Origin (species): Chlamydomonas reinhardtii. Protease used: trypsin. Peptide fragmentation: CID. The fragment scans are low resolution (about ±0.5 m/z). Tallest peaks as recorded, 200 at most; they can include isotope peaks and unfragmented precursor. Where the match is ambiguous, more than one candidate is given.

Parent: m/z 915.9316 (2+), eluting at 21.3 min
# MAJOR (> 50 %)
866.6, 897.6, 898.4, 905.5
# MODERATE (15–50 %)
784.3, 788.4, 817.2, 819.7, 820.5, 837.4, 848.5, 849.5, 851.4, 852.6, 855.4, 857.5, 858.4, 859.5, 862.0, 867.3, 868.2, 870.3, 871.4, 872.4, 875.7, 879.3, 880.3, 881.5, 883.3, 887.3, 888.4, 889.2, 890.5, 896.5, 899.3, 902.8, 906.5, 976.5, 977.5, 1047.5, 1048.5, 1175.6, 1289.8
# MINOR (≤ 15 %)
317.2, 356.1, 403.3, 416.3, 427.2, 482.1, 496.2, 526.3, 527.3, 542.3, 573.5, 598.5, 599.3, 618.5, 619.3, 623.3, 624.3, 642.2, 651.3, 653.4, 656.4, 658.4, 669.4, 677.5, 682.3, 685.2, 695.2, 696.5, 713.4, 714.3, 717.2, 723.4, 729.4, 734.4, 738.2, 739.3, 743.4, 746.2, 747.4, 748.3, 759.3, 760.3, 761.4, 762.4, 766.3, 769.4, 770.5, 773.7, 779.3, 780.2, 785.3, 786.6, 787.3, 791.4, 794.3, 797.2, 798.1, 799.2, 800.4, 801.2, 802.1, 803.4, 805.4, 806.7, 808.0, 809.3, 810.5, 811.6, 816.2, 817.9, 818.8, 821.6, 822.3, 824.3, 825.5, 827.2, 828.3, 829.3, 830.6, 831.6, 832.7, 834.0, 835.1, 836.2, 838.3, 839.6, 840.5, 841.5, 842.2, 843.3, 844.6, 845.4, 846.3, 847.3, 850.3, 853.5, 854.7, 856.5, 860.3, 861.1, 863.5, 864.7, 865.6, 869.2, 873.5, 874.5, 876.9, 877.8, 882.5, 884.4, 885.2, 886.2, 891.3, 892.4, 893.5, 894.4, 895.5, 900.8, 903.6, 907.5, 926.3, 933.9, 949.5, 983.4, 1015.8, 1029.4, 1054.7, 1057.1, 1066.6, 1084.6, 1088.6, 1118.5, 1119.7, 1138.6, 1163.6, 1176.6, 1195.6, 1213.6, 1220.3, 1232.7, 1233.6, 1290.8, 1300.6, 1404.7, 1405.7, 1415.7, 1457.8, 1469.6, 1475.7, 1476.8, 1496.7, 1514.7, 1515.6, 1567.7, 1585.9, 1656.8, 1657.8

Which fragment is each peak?
317.2 y3, 416.3 y4, 618.5 y6, 747.4 y7, 848.5 y8, 905.5 y9, 976.5 y10, 1047.5 y11, 1118.5 y12, 1175.6 y13, 1232.7 y14, 1404.7 y16, 1475.7 y17, 809.3 y19²⁺, 880.3 y21²⁺, 356.1 b5, 427.2 b6, 542.3 b7, 656.4 b9, 713.4 b10, 784.3 b11, 855.4 b12, 983.4 b14, 1300.6 b17, 1514.7 b19, 888.4 y9-NH3, 695.2 b10-H2O, 766.3 b11-H2O, 837.4 b12-H2O, 1195.6 b16-H2O, 1496.7 b19-H2O, 1567.7 b20-H2O, 619.3 y6 iso1, 714.3 b10 iso1, 748.3 y7 iso1, 785.3 b11 iso1, 838.3 b12-H2O iso1, 856.5 b12 iso1, 889.2 y9-NH3 iso1, 906.5 y9 iso1, 977.5 y10 iso1, 1048.5 y11 iso1, 1176.6 y13 iso1, 1233.6 y14 iso1, 1405.7 y16 iso1, 1476.8 y17 iso1, 1515.6 b19 iso1

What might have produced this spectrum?
1) AAAAAADGGGAAAGTESDVAAR: very high, 99%

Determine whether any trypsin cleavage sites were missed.
None present.

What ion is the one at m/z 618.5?
Peak m/z 618.5 -> y6: the last 6 residues (SDVAAR), charge 1+.